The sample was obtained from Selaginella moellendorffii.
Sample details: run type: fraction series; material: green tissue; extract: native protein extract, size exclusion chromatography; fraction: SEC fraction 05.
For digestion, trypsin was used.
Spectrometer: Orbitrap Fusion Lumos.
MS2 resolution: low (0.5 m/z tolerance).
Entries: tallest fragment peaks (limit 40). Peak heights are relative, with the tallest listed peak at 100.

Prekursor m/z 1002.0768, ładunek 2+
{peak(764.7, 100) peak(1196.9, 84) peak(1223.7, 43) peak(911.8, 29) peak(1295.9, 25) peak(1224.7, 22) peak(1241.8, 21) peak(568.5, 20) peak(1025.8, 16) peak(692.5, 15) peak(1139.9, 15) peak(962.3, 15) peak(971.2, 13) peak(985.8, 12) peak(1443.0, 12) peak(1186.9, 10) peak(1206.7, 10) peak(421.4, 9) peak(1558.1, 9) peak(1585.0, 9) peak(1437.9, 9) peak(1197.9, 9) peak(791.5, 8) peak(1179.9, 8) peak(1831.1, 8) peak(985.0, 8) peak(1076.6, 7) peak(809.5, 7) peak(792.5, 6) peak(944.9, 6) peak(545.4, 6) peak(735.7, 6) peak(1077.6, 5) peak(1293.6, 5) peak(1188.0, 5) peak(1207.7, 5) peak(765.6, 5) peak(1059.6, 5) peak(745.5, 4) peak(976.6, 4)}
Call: NTFGLAAAAPLQLPPLVPGR
Chance of being right: 0.90
Mods: none
Chemical formula: C93H151N25O24
Calculated mass: 2002.1364 Da
Precursor mass error: +1.3 ppm
Explained intensity: 7%
Bonds covered: 4 of 19
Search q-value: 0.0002
Species: Selaginella moellendorffii
Neutral mass: 2002.139 Da
Order not fixed by the main ion series: T2-A9, Q12-R20
Explained peaks: y9 at 976.6, y10^2 at 545.4, y11 at 1186.9, y19^2 at 944.9, b16-H2O at 1558.1, y11 13C at 1188.0